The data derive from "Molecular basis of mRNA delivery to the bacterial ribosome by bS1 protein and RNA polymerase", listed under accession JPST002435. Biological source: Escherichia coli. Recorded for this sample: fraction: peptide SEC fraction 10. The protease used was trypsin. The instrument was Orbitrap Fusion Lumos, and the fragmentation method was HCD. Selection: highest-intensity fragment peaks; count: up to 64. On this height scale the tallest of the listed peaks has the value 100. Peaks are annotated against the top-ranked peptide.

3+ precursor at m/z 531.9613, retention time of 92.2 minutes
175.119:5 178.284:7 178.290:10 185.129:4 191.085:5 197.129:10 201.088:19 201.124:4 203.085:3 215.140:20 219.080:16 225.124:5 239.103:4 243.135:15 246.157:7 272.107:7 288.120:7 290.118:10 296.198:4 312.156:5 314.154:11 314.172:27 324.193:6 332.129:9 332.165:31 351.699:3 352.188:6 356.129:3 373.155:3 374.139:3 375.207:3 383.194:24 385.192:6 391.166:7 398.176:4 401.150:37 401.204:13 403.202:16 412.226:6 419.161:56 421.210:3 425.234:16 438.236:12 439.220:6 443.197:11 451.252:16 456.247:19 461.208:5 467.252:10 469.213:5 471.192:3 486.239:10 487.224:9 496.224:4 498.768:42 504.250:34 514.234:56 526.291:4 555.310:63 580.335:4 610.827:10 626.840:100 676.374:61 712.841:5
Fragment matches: 175.119 = y1 +R, 351.699 = y5^2, 425.234 = y6^2 +F, 498.768 = y7^2 +F, 555.310 = y8^2 +L, 626.840 = y9^2 +E[Methyl], 676.374 = y10^2 +V, 451.252 = y10^3, 243.135 = b2 +EL, 225.124 = b2-18, 324.193 = b3-18, 467.252 = b4-18, 580.335 = b5-18, 215.140 = a2
Best candidate: ELVE[Methyl]LFFEEIRR (highly likely)
Modified residues: methylation on E4; Elemental formula: C74H116N18O21; Error: +3.7 ppm; Explained intensity: 39%; Bonds covered: 7 of 11; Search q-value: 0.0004; Protein match: Integration host factor subunit alpha (ihfA, P0A6X9); Taxon: Escherichia coli; Stretches of unproven order: E1-L2, E8-R11